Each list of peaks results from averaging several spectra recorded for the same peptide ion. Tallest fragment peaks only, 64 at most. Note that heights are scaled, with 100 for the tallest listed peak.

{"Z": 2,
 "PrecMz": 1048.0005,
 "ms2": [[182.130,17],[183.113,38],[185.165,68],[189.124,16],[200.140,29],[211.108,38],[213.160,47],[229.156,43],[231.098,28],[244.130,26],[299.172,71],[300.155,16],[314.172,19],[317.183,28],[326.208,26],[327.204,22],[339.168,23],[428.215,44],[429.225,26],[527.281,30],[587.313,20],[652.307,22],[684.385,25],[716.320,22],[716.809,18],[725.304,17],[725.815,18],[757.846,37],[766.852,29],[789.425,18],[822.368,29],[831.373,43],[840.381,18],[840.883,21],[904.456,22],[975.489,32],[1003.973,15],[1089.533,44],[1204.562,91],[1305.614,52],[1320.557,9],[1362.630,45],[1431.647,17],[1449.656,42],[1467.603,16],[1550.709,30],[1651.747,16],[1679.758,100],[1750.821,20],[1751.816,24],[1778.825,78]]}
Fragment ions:
ion	m/z
y2	189.124
y3	317.183
b2	213.160
b7	789.425
b8	904.456
b9	975.489
b10	1089.533
b11	1204.562
b12	1305.614
b13	1362.630
b14	1449.656
b15	1550.709
b16	1679.758
b16^2	840.381
b17	1778.825
y3-18	299.172
y3-17	300.155
y5-18	527.281
b14-18	1431.647
b15-18^2	766.852
b16-18^2	831.373
a2	185.165
a16	1651.747
a17	1750.821
int TE	231.098
int VQV	327.204
b16^2 iso1	840.883
a17 iso1	1751.816
First choice: IVSEFGRDANDTGSTEVQVA (prob. 0.99)
Modified residues: none; Molecular formula: C87H139N25O35; Monoisotopic mass: 2093.9865 Da; From protein: Small ribosomal subunit protein uS15 (rpsO, P0ADZ4); Species: Escherichia coli; Order not shown by the fragments: I1-V2, S3-R7, V19-A20

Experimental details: Taxon: Escherichia coli. Fragmentation = HCD.